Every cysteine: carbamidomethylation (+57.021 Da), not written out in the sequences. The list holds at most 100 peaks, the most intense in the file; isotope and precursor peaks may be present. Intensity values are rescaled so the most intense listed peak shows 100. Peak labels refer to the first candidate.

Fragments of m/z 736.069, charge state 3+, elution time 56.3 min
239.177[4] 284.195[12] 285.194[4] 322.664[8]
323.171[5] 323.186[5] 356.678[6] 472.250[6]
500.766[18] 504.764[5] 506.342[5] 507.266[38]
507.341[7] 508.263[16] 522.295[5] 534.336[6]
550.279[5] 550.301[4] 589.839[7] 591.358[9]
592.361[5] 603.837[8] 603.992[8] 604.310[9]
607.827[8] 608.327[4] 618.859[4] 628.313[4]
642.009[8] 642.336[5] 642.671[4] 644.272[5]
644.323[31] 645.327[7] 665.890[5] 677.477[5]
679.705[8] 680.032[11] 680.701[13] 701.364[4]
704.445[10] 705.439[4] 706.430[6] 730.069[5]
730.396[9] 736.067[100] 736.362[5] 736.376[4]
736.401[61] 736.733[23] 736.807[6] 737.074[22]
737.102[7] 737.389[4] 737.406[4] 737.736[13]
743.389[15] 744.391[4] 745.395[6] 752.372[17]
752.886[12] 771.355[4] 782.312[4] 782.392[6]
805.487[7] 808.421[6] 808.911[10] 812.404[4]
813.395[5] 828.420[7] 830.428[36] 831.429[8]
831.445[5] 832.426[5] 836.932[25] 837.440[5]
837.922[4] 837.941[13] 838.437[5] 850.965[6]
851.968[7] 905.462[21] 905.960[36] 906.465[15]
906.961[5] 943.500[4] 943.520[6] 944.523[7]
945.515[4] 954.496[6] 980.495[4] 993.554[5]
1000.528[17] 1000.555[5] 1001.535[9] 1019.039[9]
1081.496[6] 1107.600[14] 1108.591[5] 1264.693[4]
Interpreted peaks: {"507.27": "y4", "644.32": "y5", "322.66": "y5++", "743.39": "y6", "830.43": "y7", "943.52": "y8", "472.25": "y8++", "1000.53": "y9", "500.77": "y9++", "550.30": "y10++", "701.36": "y14++", "808.42": "y16++", "836.93": "y17++", "905.46": "y18++", "284.20": "b3", "534.34": "b5", "591.36": "b6", "704.45": "b7", "805.49": "b8", "993.55": "b10", "1107.60": "b12", "603.84": "b13++", "812.40": "y7-H2O", "813.40": "y7-NH3", "828.42": "y17-NH3++", "506.34": "a5", "730.07": "prec-H2O+++", "730.40": "prec-NH3+++", "736.07": "prec+++", "592.36": "b6 isotope", "645.33": "y5 isotope", "736.40": "prec+++ isotope", "736.73": "prec+++ 2nd isotope", "737.07": "prec+++ 3rd isotope", "744.39": "y6 isotope", "831.43": "y7 isotope", "832.43": "y7 2nd isotope", "837.44": "y17++ isotope", "905.96": "y18++ isotope", "906.47": "y18++ 2nd isotope", "906.96": "y18++ 3rd isotope", "944.52": "y8 isotope", "1001.54": "y9 isotope"}
Putative peptide: VALIHGITMGGGVGLSVHGQFR, 99%
Modifications: none | Theoretical neutral mass: 2205.1841 Da | Bonds covered: 14 of 21 | From protein: 3-hydroxyisobutyryl-CoA hydrolase, mitochondrial (HIBCH, Q6NVY1) | Position in protein: 136-157 | Taxon: Homo sapiens | Order taken from the database: V1-L3, M9-G10, G19-R22

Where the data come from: The sample analysed here came from Homo sapiens. Experimental condition: material: esophagogastric junction tissue. Cleaved with trypsin. The mass spectrometer used for acquisition was autoflex.